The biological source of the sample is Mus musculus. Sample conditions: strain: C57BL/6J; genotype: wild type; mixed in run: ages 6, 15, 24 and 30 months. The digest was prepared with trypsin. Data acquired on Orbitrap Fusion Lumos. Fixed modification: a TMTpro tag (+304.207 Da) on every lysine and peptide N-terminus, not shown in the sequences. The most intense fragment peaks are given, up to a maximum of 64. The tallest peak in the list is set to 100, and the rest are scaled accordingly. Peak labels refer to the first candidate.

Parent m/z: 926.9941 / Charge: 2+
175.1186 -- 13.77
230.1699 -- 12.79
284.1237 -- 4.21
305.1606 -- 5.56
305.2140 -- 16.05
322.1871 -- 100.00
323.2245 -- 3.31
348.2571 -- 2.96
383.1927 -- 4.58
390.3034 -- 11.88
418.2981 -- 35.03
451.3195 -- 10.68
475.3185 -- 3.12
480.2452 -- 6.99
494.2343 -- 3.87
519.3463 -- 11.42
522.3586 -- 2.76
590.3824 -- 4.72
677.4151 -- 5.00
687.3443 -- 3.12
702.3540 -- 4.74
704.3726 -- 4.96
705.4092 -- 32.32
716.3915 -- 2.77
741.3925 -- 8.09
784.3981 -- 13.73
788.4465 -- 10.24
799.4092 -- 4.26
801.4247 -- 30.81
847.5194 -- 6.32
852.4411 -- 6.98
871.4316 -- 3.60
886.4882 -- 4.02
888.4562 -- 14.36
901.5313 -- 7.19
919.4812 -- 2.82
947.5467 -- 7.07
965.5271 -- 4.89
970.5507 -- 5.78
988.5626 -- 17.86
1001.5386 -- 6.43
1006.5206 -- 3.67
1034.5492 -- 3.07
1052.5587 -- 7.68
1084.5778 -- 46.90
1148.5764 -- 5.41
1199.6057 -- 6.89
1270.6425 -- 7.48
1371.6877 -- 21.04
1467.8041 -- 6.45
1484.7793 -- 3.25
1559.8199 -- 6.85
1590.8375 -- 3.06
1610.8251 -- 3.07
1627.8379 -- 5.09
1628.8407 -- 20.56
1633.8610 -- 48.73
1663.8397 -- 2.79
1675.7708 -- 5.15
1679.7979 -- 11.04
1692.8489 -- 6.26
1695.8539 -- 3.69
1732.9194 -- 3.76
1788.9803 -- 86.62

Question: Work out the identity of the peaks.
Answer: y2 (322.1871); y10-CH4SO (1084.5778); b1 (418.2981); b4 (705.4092); y7 (801.4247); y13-CH4SO (1371.6877); b7-CH4SO (988.5626); intact tag (305.2140); y8 (888.4562); y1 (175.1186); y7-NH3 (784.3981); a1 (390.3034); b2 (519.3463); b5-CH4SO (788.4465); b7 (1052.5587); y12-CH4SO (1270.6425); b6-CH4SO (901.5313); internal PPLGD (480.2452); b5 (852.4411); y11-CH4SO (1199.6057); b12-CH4SO (1467.8041); y9 (1001.5386); y2-NH3 (305.1606); y10 (1148.5764); a4 (677.4151); y6 (704.3726); b6 (965.5271); b3 (590.3824); internal PLGD (383.1927); y4 (494.2343); y8-NH3 (871.4316); y6-NH3 (687.3443); b7-H2O (1034.5492)

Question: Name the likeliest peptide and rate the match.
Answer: LTADM(+15.99)ISPPLGDFR (high)